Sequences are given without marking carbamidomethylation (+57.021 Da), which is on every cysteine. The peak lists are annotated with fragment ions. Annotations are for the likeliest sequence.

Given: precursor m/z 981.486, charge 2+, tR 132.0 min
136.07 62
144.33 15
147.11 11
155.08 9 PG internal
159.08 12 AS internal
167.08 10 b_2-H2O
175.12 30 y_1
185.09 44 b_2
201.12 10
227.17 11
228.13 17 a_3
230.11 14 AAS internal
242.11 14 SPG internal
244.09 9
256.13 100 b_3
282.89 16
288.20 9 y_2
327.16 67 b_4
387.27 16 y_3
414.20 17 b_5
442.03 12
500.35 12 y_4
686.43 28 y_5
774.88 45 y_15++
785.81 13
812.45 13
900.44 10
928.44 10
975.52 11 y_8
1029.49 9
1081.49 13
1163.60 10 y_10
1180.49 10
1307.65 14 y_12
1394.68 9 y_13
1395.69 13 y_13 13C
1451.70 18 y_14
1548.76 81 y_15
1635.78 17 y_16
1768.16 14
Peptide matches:
- (+42.01)-AAAASPGSGSSTSSDWIVLR | 0.99
PTMs: acetylation on the N-terminus | Elemental formula: C83H132N24O31 | Theoretical neutral mass: 1960.9490 Da | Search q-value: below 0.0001 | Source protein: Dual E2 ubiquitin-conjugating enzyme/E3 ubiquitin-protein ligase BIRC6 (BIRC6, A0A671VE82) | Protein positions: 2-21 | Observed mass: 1960.957 Da | Residues the ladder does not order: A1-A2, G9-S10, S11-T12, S13-D15

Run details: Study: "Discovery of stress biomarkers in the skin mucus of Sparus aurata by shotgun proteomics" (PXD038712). The biological material was derived from Sparus aurata. Sample conditions: material: skin mucus; treatment: hypoxia. The peptides come from proteins digested with trypsin. Recorded on Q Exactive.